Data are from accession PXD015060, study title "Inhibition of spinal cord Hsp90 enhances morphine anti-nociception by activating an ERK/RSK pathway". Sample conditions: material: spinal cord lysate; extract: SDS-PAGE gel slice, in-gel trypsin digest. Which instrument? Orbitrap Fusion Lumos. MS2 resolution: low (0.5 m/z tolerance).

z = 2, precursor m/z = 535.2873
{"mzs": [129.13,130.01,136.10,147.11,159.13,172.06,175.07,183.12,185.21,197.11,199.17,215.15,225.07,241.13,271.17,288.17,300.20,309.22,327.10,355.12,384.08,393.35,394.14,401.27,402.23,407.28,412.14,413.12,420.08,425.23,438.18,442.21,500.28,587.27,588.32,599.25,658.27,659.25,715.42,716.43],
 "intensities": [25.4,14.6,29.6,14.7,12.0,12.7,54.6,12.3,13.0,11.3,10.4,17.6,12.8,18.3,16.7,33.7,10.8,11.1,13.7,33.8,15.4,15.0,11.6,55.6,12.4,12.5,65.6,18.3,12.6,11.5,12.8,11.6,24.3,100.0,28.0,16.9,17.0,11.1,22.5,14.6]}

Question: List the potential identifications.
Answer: (-nh3)-QENGASVILR
Certainty: very high, 99%

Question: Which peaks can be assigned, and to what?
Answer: 587.27 y5; 412.14 b4; 401.27 y3; 175.07 y1; 355.12 b3; 288.17 y2; 588.32 y5+i; 500.28 y4; 715.42 y7; 241.13 b2; 413.12 b4+i; 658.27 y6; 271.17 y2-NH3; 384.08 a4; 327.10 a3; 402.23 y3+i